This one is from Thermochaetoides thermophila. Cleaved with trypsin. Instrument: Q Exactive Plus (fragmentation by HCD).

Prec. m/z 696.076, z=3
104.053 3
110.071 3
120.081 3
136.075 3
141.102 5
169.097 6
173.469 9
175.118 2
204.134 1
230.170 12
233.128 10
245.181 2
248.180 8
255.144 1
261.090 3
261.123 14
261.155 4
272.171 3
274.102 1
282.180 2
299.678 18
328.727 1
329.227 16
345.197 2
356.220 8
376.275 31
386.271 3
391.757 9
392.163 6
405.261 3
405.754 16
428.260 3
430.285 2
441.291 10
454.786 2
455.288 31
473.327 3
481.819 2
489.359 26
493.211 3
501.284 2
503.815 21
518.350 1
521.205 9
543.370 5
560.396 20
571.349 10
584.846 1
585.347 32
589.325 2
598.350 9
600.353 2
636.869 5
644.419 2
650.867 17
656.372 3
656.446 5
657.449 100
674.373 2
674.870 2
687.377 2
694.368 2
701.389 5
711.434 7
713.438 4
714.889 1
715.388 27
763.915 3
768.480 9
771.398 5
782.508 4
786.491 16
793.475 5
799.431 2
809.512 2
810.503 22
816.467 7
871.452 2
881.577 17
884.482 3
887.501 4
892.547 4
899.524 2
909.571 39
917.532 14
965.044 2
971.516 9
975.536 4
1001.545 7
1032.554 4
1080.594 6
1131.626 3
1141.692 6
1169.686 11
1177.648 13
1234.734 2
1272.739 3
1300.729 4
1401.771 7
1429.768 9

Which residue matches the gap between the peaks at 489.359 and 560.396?
Taking the difference yields 71.037, in agreement with alanine (A), residue mass 71.037.

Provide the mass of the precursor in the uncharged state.
From (m/z − 1.00728) × 3 we get 2085.206 Da.

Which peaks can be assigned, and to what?
- y1, 376.275
- y2, 489.359
- y2^2, 245.181
- y3, 560.396
- y4, 657.449
- y4^2, 329.227
- y5, 786.491
- y6, 917.532
- y7, 1080.594
- y8, 1177.648
- y8^2, 589.325
- b1, 386.271
- b3, 598.350
- b3^2, 299.678
- b4, 711.434
- b4^2, 356.220
- b5, 810.503
- b5^2, 405.754
- b6, 909.571
- b6^2, 455.288
- b7^2, 503.815
- b8, 1169.686
- b8^2, 585.347
- b9, 1300.729
- b9^2, 650.867
- b10, 1429.768
- b10^2, 715.388
- b11^2, 763.915
- b12^2, 799.431
- y3-NH3, 543.370
- y5-H2O, 768.480
- y6-H2O, 899.524
- b5-NH3, 793.475
- b6-NH3, 892.547
- a5, 782.508
- a6, 881.577
- a8, 1141.692
- a9, 1272.739
- a10, 1401.771
- int. PA-CO, 141.102
- int. PA, 169.097
- int. PY-CO, 233.128
- int. ME, 261.090
- int. PY, 261.123
- int. PAL, 282.180
- int. PYM, 392.163
- int. PYME, 521.205
- imm(M), 104.053
- imm(Y), 136.075
- cleaved tag, 230.170

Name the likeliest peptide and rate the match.
[TMT6plex]-RPDLVVPYMEPALK[TMT6plex] [confident, 99%]

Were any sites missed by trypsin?
No missed cleavages.

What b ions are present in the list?
b1, b3, b4, b5, b6, b7, b8, b9, b10, b11 and b12.

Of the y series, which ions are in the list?
y1, y2, y3, y4, y5, y6, y7 and y8.

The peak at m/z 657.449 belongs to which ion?
Ion: y4. m/z: 657.449. Corresponds to the last 4 residues (PALK), charge 1+.